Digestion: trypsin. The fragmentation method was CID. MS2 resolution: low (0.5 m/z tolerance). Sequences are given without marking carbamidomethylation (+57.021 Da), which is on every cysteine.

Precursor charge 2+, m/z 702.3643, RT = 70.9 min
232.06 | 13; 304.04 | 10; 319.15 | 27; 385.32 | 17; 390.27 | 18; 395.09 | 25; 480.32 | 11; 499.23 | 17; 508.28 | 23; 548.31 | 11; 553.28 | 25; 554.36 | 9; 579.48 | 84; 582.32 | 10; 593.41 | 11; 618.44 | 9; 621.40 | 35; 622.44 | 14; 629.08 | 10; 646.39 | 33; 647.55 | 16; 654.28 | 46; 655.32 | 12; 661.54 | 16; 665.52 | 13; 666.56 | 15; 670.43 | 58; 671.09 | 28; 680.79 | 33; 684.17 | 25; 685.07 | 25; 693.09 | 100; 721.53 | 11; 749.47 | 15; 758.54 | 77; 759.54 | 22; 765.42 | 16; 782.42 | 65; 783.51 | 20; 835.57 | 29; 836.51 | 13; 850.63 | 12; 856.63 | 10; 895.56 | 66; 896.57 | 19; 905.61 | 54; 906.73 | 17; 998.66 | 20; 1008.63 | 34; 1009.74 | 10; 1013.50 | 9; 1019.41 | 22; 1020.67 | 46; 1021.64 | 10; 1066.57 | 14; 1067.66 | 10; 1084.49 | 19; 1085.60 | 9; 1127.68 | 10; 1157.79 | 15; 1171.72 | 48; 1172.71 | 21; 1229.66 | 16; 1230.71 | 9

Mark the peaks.
* 385.32 = y3 +PIR
* 548.31 = y4 +Y
* 661.54 = y5 +I
* 758.54 = y6 +P
* 905.61 = y7 +F
* 1020.67 = y8 +D
* 1157.79 = y9 +H
* 579.48 = y9++
* 629.08 = y10++ +V
* 499.23 = b4
* 646.39 = b5 +F
* 1019.41 = b8 +PIY
* 1229.66 = b10 +PI
* 693.09 = precursor-H2O++
* 647.55 = b5 M+1
* 759.54 = y6 M+1
* 906.73 = y7 M+1
* 1021.64 = y8 M+1
* 1230.71 = b10 M+1

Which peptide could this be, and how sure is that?
M(+15.99)VHDFPIYPIR (confident)